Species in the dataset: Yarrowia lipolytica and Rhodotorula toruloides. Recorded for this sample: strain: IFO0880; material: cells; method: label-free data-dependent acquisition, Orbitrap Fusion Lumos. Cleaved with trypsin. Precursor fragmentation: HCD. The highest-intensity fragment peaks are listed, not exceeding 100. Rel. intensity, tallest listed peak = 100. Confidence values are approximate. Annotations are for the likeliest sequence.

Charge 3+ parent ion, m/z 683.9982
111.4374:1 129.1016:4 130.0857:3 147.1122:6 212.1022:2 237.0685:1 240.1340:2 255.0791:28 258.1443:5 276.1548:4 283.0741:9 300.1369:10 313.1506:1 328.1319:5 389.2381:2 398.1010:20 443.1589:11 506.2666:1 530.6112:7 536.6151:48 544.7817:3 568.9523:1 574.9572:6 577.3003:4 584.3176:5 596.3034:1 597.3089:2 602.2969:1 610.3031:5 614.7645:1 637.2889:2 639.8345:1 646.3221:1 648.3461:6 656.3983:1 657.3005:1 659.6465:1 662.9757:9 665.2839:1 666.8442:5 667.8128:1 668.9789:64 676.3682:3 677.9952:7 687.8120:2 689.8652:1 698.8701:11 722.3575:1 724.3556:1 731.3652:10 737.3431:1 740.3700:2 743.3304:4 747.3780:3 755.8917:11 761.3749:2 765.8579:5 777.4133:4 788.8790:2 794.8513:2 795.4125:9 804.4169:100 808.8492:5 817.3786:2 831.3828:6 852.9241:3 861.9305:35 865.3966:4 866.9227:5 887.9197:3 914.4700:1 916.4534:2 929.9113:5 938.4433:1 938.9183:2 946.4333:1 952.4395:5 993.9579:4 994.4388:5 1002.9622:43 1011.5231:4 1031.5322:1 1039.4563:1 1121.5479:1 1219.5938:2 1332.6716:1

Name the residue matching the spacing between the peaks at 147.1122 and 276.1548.
It works out to 129.0426, which fits glutamate (E) (residue mass 129.0426).

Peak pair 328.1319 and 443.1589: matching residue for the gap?
Gap 115.0270: aspartate (D), residue mass 115.0269.

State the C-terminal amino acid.
K, lysine.

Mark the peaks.
147.1122 = y1, 276.1548 = y2, 389.2381 = y3, 577.3003 = y5, 676.3682 = y6, 777.4133 = y7, 914.4700 = y8, 1011.5231 = y9, 506.2666 = y9(2+), 584.3176 = y10(2+), 648.3461 = y11(2+), 698.8701 = y12(2+), 755.8917 = y13(2+), 804.4169 = y14(2+), 536.6151 = y14(3+), 861.9305 = y15(2+), 574.9572 = y15(3+), 328.1319 = b2, 443.1589 = b3, 1039.4563 = b8, 637.2889 = b10(2+), 687.8120 = b11(2+), 737.3431 = b12(2+), 765.8579 = b13(2+), 831.3828 = b14(2+), 887.9197 = b15(2+), 952.4395 = b16(2+), 129.1016 = y1-H2O, 130.0857 = y1-NH3, 258.1443 = y2-H2O, 639.8345 = y11-NH3(2+), 689.8652 = y12-H2O(2+), 747.3780 = y13-NH3(2+), 795.4125 = y14-H2O(2+), 852.9241 = y15-H2O(2+), 300.1369 = a2, 677.9952 = p-H2O(3+), 212.1022 = internal-PN, 313.1506 = internal-PNT, 597.3089 = internal-PNTQR

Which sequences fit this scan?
{"C[Nethylmaleimide]VDPNTQRPHTVGMIEK": 0.99}